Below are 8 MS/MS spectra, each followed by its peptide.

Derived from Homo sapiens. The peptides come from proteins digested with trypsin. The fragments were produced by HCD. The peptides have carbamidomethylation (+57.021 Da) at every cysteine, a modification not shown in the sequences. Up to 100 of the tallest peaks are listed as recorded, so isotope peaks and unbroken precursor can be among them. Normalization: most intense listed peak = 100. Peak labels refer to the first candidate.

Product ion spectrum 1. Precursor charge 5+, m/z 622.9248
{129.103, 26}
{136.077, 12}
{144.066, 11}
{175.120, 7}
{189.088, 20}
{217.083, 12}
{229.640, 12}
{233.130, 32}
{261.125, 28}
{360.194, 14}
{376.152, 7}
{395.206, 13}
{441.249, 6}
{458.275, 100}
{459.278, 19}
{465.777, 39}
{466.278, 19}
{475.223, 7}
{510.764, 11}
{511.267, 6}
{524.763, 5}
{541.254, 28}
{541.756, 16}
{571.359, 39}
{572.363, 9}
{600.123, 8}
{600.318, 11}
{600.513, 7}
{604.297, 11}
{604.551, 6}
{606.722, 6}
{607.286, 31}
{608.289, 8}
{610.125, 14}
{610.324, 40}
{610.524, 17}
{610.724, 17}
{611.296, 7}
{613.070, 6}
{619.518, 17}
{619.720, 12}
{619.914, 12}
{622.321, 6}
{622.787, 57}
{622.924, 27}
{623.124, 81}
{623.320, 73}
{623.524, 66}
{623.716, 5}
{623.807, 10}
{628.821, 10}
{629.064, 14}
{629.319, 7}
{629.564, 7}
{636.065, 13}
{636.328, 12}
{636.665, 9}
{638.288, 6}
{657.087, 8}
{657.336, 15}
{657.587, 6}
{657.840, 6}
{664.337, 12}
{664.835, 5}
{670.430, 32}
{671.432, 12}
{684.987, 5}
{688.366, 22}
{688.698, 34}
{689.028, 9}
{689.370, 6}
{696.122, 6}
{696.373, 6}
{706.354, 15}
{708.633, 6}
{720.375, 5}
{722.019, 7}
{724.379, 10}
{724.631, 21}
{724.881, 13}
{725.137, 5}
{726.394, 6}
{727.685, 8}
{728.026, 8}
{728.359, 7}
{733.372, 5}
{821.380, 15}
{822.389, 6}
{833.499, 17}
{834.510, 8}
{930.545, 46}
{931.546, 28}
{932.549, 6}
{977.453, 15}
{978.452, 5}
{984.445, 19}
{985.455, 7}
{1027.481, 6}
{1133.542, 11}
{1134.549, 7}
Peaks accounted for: 175.120 [y1], 458.275 [y4], 229.640 [y4^2+], 571.359 [y5], 670.430 [y6], 833.499 [y7], 930.545 [y8], 465.777 [y8^2+], 636.328 [y17^3+], 688.366 [y19^3+], 217.083 [b2], 821.380 [b7], 524.763 [b9^2+], 684.987 [b19^3+], 727.685 [b20^3+], 441.249 [y4-17], 189.088 [a2], 610.125 [p-64^5+], 619.518 [p-17^5+], 622.924 [p^5+], 360.194 [int. PYV], 136.077 [imm(Y)], 459.278 [y4 iso1], 466.278 [y8^2+ iso1], 572.363 [y5 iso1], 610.324 [p-64^5+ iso1], 610.524 [p-64^5+ iso2], 610.724 [p-64^5+ iso3], 619.720 [p-17^5+ iso1], 623.124 [p^5+ iso1], 623.320 [p^5+ iso2], 623.524 [p^5+ iso3], 636.665 [y17^3+ iso1], 671.432 [y6 iso1], 688.698 [y19^3+ iso1], 689.028 [y19^3+ iso2], 728.026 [b20^3+ iso1], 728.359 [b20^3+ iso2], 822.389 [b7 iso1], 834.510 [y7 iso1], 931.546 [y8 iso1], 932.549 [y8 iso2]
Hits:
* DTNSKKM(+15.99)NLGVGAYRDDNGKPYVLPSVR | almost certain

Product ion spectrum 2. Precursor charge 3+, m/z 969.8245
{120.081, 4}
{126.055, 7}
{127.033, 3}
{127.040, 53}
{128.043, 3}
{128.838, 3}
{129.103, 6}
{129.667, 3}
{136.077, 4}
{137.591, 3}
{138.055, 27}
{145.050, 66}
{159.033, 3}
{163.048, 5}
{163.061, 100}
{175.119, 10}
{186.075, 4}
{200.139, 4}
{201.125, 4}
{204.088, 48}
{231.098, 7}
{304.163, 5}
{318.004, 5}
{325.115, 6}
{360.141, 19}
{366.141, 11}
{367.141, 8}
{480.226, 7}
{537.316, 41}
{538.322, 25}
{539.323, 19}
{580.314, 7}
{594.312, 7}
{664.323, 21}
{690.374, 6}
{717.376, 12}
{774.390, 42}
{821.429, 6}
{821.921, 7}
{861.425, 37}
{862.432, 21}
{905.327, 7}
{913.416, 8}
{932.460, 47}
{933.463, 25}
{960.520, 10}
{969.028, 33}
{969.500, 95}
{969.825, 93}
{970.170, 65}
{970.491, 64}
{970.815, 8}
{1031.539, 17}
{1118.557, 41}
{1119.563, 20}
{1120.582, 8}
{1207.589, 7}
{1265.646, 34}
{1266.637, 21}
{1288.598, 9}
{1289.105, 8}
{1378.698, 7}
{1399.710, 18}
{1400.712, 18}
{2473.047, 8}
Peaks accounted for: 175.119 [y1], 304.163 [y2], 580.314 [y4], 717.376 [y5], 774.390 [y6], 861.425 [y7], 932.460 [y8], 1031.539 [y9], 1118.557 [y10], 1265.646 [y11], 1378.698 [y12], 231.098 [b2], 360.141 [b3], 821.429 [b14^2+], 969.500 [p^3+], 120.081 [imm(F)], 136.077 [imm(Y)], 862.432 [y7 iso1], 933.463 [y8 iso1], 1119.563 [y10 iso1]
Hits:
* TEEVKQDKDDIINIFSVASGHLYER with an M+1 precursor | highly likely

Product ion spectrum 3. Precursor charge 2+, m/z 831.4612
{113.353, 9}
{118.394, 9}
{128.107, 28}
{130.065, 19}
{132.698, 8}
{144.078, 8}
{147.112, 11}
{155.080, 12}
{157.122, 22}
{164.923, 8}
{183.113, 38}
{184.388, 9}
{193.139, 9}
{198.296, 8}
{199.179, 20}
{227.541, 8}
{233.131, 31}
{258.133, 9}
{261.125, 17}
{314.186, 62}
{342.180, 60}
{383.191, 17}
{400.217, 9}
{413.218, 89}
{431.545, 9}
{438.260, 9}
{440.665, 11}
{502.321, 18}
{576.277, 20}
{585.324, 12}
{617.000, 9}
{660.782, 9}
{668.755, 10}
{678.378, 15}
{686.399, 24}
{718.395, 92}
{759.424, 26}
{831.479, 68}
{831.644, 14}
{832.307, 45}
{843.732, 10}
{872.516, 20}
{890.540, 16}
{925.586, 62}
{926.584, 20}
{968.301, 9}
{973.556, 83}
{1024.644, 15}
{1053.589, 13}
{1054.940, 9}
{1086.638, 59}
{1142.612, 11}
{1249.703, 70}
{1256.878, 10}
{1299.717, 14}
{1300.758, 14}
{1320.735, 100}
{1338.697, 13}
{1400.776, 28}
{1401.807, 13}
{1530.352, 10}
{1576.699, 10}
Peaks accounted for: 147.112 [y1], 502.321 [y4], 759.424 [y6], 872.516 [y7], 973.556 [y8], 1086.638 [y9], 1249.703 [y10], 1320.735 [y11], 342.180 [b2], 413.218 [b3], 576.277 [b4], 128.107 [a1], 314.186 [a2]
Hits:
* (+42.01)-LWAYLTIEQLLEK | almost certain

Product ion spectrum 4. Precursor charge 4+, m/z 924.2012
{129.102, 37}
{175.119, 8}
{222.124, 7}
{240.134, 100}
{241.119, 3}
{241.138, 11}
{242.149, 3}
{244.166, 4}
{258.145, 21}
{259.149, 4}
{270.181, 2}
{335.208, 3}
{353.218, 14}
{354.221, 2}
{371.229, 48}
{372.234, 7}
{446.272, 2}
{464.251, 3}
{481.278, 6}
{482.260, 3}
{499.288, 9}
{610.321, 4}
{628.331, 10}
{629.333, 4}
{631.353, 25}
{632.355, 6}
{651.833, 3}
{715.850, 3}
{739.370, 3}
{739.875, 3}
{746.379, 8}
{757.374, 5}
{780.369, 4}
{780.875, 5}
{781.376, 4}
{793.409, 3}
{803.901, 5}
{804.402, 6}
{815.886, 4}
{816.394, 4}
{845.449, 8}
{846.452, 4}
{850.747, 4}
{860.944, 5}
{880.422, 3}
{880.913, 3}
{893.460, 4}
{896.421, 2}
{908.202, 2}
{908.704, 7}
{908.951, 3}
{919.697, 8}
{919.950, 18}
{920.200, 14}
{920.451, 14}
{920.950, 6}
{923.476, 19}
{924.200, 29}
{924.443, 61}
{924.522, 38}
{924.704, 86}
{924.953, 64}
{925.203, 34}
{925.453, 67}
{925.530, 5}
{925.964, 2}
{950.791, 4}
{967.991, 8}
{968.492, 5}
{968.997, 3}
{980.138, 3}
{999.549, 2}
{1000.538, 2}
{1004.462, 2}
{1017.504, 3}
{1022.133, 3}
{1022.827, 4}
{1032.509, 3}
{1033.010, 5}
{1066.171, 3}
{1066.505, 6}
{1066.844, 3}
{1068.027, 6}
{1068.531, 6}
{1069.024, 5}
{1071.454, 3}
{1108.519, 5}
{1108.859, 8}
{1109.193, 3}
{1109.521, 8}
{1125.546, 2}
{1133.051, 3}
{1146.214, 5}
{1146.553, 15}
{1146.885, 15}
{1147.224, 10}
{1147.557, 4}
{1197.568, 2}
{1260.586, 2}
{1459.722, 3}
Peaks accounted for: 175.119 [y1], 446.272 [y4], 631.353 [y6], 746.379 [y7], 845.449 [y8], 803.901 [y14^2+], 967.991 [y17^2+], 1032.509 [y18^2+], 1068.027 [y19^2+], 1022.827 [y26^3+], 1146.214 [y29^3+], 258.145 [b2], 371.229 [b3], 499.288 [b4], 628.331 [b5], 757.374 [b6], 1017.504 [b8], 715.850 [b11^2+], 780.369 [b12^2+], 815.886 [b13^2+], 880.422 [b14^2+], 1108.519 [b18^2+], 240.134 [b2-18], 241.119 [b2-17], 353.218 [b3-18], 481.278 [b4-18], 482.260 [b4-17], 610.321 [b5-18], 908.202 [p-64^4+], 919.697 [p-18^4+], 919.950 [p-17^4+], 924.200 [p^4+], 242.149 [int. LQ], 241.138 [b2-18 iso1], 259.149 [b2 iso1], 354.221 [b3-18 iso1], 372.234 [b3 iso1], 629.333 [b5 iso1], 632.355 [y6 iso1], 780.875 [b12^2+ iso1], 781.376 [b12^2+ iso2], 804.402 [y14^2+ iso1], 816.394 [b13^2+ iso1], 846.452 [y8 iso1], 920.200 [p-17^4+ iso1], 920.451 [p-17^4+ iso2], 924.443 [p^4+ iso1], 968.492 [y17^2+ iso1], 968.997 [y17^2+ iso2], 1033.010 [y18^2+ iso1], 1068.531 [y19^2+ iso1], 1069.024 [y19^2+ iso2], 1146.553 [y29^3+ iso1], 1146.885 [y29^3+ iso2], 1147.224 [y29^3+ iso3]
Hits:
* EKLQEEM(+15.99)LQREEAENTLQSFRQDVDNASLAR | almost certain

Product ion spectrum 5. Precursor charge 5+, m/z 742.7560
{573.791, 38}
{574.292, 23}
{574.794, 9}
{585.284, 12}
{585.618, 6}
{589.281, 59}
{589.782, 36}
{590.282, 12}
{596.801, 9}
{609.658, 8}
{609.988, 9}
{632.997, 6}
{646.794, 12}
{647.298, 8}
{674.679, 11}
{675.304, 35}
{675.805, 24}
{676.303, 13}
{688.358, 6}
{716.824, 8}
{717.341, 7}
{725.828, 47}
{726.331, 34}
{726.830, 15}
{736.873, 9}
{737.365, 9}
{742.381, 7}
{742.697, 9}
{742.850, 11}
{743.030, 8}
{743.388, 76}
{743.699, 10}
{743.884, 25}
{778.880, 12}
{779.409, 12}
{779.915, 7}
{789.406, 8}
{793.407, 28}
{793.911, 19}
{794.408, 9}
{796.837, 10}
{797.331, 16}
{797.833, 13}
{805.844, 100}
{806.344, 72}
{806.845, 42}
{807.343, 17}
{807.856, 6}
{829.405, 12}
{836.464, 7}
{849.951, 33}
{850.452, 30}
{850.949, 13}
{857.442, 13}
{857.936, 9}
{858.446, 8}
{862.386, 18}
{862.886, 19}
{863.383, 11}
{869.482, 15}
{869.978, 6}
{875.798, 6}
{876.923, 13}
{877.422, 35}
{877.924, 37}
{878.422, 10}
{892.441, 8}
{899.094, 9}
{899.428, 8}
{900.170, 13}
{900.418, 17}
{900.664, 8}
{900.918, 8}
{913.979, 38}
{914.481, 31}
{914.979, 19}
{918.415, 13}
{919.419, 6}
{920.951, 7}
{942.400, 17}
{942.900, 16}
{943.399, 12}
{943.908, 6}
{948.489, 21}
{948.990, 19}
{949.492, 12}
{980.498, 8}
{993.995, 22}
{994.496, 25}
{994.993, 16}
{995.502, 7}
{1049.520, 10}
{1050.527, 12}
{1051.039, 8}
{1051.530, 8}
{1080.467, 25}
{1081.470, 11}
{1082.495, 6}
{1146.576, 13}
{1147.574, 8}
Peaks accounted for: 589.281 [y9^2+], 646.794 [y10^2+], 675.304 [y11^2+], 725.828 [y12^2+], 805.844 [y13^2+], 862.386 [y14^2+], 942.400 [y15^2+], 736.873 [b13^2+], 793.407 [b14^2+], 849.951 [b15^2+], 913.979 [b16^2+], 609.658 [b16^3+], 993.995 [b17^2+], 1050.527 [b18^2+], 716.824 [y12-18^2+], 796.837 [y13-18^2+], 797.331 [y13-17^2+], 589.782 [y9^2+ iso1], 590.282 [y9^2+ iso2], 609.988 [b16^3+ iso1], 647.298 [y10^2+ iso1], 675.805 [y11^2+ iso1], 676.303 [y11^2+ iso2], 726.331 [y12^2+ iso1], 726.830 [y12^2+ iso2], 793.911 [b14^2+ iso1], 794.408 [b14^2+ iso2], 797.833 [y13-17^2+ iso1], 806.344 [y13^2+ iso1], 806.845 [y13^2+ iso2], 807.343 [y13^2+ iso3], 850.452 [b15^2+ iso1], 850.949 [b15^2+ iso2], 862.886 [y14^2+ iso1], 863.383 [y14^2+ iso2], 914.481 [b16^2+ iso1], 914.979 [b16^2+ iso2], 942.900 [y15^2+ iso1], 943.399 [y15^2+ iso2], 943.908 [y15^2+ iso3], 994.496 [b17^2+ iso1], 994.993 [b17^2+ iso2], 995.502 [b17^2+ iso3]
Hits:
* IGDTWSKKDNRGNLLQCICTGN(+0.98)GRGEWKCER | highly likely

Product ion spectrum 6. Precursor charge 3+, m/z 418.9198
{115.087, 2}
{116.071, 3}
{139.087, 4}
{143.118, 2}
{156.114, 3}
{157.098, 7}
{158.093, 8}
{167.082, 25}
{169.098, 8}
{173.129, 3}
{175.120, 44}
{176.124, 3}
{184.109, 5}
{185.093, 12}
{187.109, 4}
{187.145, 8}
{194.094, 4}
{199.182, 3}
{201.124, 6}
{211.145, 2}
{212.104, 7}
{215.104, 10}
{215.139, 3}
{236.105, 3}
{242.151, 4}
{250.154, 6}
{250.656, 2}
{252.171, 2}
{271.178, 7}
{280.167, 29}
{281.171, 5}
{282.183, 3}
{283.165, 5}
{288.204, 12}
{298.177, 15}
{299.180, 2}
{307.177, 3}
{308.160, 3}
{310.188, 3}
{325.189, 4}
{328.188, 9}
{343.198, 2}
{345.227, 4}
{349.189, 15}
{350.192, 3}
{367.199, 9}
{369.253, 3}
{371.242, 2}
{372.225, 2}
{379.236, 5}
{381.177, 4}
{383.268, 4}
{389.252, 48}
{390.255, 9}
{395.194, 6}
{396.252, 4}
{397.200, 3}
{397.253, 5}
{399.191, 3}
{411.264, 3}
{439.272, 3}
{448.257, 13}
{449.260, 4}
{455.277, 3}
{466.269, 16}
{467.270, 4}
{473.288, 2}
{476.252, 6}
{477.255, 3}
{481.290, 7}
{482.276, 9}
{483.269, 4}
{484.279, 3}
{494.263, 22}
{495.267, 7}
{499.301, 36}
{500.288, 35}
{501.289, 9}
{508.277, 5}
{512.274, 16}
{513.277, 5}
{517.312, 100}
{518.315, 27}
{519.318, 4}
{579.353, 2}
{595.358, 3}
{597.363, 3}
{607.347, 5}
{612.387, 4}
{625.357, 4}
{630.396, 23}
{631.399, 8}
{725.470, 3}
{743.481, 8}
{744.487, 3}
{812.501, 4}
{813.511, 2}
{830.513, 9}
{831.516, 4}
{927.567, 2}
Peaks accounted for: 175.120 [y1], 288.204 [y2], 389.252 [y3], 517.312 [y4], 630.396 [y5], 743.481 [y6], 830.513 [y7], 927.567 [y8], 215.104 [b2], 328.188 [b3], 512.274 [b5], 625.357 [b6], 158.093 [y1-17], 271.178 [y2-17], 371.242 [y3-18], 372.225 [y3-17], 499.301 [y4-18], 500.288 [y4-17], 250.154 [y4-18^2+], 612.387 [y5-18], 725.470 [y6-18], 812.501 [y7-18], 455.277 [y8-18^2+], 494.263 [b5-18], 607.347 [b6-18], 187.109 [a2], 484.279 [a5], 597.363 [a6], 157.098 [int. PS-28], 167.082 [int. PS-18], 173.129 [int. SL-28], 185.093 [int. PS], 187.145 [int. TI-28], 201.124 [int. SL], 211.145 [int. IP], 215.139 [int. TI], 242.151 [int. IQ], 280.167 [int. IPS-18], 298.177 [int. IPS], 325.189 [int. IQT-18], 343.198 [int. IQT], 411.264 [int. IPSL], 176.124 [y1 iso1], 250.656 [y4-18^2+ iso1], 281.171 [int. IPS-18 iso1], 299.180 [int. IPS iso1], 390.255 [y3 iso1], 495.267 [b5-18 iso1], 501.289 [y4-17 iso1], 513.277 [b5 iso1], 518.315 [y4 iso1], 519.318 [y4 iso2], 631.399 [y5 iso1], 744.487 [y6 iso1], 813.511 [y7-18 iso1], 831.516 [y7 iso1]
Hits:
* VDIPSLIQTIR | almost certain

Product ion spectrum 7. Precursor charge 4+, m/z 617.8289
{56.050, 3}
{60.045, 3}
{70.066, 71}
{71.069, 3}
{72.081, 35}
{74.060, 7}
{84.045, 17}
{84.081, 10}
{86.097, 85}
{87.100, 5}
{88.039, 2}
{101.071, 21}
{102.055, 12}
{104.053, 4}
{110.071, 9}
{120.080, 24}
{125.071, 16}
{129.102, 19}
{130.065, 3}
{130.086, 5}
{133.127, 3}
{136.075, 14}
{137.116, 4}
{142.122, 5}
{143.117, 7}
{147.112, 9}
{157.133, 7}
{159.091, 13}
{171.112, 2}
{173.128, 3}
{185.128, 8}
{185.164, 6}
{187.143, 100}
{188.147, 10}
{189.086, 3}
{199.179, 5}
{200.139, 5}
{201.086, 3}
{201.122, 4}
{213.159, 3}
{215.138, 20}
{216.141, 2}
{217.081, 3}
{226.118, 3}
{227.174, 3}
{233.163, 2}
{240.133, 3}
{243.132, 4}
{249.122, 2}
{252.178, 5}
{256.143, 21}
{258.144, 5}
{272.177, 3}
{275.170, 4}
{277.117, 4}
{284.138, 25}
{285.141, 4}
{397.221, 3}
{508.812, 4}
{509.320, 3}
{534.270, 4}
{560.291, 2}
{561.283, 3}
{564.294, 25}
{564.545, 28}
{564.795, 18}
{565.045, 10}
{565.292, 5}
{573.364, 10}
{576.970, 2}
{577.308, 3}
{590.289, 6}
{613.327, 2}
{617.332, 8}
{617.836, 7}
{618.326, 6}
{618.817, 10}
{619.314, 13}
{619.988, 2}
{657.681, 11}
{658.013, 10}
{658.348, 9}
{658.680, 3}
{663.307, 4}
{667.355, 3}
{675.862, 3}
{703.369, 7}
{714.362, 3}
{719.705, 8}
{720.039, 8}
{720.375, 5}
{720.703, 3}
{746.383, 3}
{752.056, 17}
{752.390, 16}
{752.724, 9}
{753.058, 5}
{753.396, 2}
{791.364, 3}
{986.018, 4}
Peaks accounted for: 147.112 [y1], 74.060 [y1^2+], 275.170 [y2], 534.270 [y4], 663.307 [y5], 791.364 [y6], 576.970 [y14^3+], 619.988 [y15^3+], 986.018 [y16^2+], 657.681 [y16^3+], 719.705 [y17^3+], 752.056 [y18^3+], 564.294 [y18^4+], 215.138 [b2], 129.102 [y1-18], 130.086 [y1-17], 258.144 [y2-17], 187.143 [a2], 613.327 [p-18^4+], 226.118 [int. PQ], 243.132 [int. LE], 256.143 [int. PW-28], 284.138 [int. PW], 397.221 [int. IPW], 70.066 [imm(P)], 72.081 [imm(V)], 84.045 [imm(E-18)], 84.081 [imm(K-17)], 86.097 [imm(L/I)], 88.039 [imm(D)], 101.071 [imm(Q)], 102.055 [imm(E)], 104.053 [imm(M)], 159.091 [imm(W)], 71.069 [imm(P) iso1], 87.100 [imm(L/I) iso1], 188.147 [a2 iso1], 216.141 [b2 iso1], 285.141 [int. PW iso1], 564.545 [y18^4+ iso1], 564.795 [y18^4+ iso2], 565.045 [y18^4+ iso3], 577.308 [y14^3+ iso1], 658.013 [y16^3+ iso1], 658.348 [y16^3+ iso2], 658.680 [y16^3+ iso3], 720.039 [y17^3+ iso1], 720.375 [y17^3+ iso2], 720.703 [y17^3+ iso3], 752.390 [y18^3+ iso1], 752.724 [y18^3+ iso2], 753.058 [y18^3+ iso3]
Hits:
* TIPWLEDRVPQKTIQEMQQK | almost certain

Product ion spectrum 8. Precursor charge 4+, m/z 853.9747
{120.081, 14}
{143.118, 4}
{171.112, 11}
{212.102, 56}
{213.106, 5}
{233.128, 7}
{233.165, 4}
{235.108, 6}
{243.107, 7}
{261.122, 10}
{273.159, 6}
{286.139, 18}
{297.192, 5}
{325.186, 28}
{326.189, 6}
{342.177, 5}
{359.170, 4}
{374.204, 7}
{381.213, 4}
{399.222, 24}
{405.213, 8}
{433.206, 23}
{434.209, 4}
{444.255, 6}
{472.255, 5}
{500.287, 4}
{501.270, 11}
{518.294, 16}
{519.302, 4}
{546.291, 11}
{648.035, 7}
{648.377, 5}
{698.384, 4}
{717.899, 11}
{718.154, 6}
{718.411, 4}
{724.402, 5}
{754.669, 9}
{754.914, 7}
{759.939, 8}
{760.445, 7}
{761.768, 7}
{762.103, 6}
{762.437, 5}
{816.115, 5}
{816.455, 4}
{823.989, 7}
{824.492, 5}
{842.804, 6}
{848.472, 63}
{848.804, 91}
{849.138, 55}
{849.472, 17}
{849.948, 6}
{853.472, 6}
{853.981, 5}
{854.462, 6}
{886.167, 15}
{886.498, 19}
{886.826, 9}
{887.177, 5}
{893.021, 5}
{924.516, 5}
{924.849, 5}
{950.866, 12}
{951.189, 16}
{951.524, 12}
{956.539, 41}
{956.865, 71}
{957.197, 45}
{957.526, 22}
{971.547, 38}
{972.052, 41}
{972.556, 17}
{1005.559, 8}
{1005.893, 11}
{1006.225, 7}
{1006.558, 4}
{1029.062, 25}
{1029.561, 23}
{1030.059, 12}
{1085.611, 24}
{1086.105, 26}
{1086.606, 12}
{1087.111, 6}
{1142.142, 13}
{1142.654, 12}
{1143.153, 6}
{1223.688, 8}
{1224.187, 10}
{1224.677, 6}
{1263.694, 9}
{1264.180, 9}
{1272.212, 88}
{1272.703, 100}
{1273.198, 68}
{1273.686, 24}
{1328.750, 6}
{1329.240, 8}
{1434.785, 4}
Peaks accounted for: 759.939 [y13^2+], 823.989 [y14^2+], 971.547 [y17^2+], 648.035 [y17^3+], 1029.062 [y18^2+], 1085.611 [y19^2+], 1142.142 [y20^2+], 761.768 [y20^3+], 1223.688 [y21^2+], 816.115 [y21^3+], 1272.212 [y22^2+], 848.472 [y22^3+], 1328.750 [y23^2+], 886.167 [y23^3+], 956.539 [y25^3+], 1005.559 [y26^3+], 171.112 [b2], 399.222 [b4], 546.291 [b5], 1263.694 [y22-17^2+], 381.213 [b4-18], 143.118 [a2], 518.294 [a5], 212.102 [int. PN], 233.128 [int. PY-28], 261.122 [int. PY], 286.139 [int. GLD], 325.186 [int. PNL], 359.170 [int. FPN], 374.204 [int. LPY], 433.206 [int. GLDF], 472.255 [int. FPNL], 698.384 [int. PNLPYL], 120.081 [imm(F)], 213.106 [int. PN iso1], 326.189 [int. PNL iso1], 434.209 [int. GLDF iso1], 519.302 [a5 iso1], 760.445 [y13^2+ iso1], 762.103 [y20^3+ iso1], 762.437 [y20^3+ iso2], 816.455 [y21^3+ iso1], 824.492 [y14^2+ iso1], 848.804 [y22^3+ iso1], 849.138 [y22^3+ iso2], 849.472 [y22^3+ iso3], 886.498 [y23^3+ iso1], 886.826 [y23^3+ iso2], 956.865 [y25^3+ iso1], 957.197 [y25^3+ iso2], 957.526 [y25^3+ iso3], 972.052 [y17^2+ iso1], 972.556 [y17^2+ iso2], 1005.893 [y26^3+ iso1], 1006.225 [y26^3+ iso2], 1006.558 [y26^3+ iso3], 1029.561 [y18^2+ iso1], 1030.059 [y18^2+ iso2], 1086.105 [y19^2+ iso1], 1086.606 [y19^2+ iso2], 1087.111 [y19^2+ iso3], 1142.654 [y20^2+ iso1], 1143.153 [y20^2+ iso2], 1224.187 [y21^2+ iso1], 1272.703 [y22^2+ iso1], 1273.198 [y22^2+ iso2], 1329.240 [y23^2+ iso1]
Hits:
* LGLDFPNLPYLIDGTHKITQSNAILRYIAR | almost certain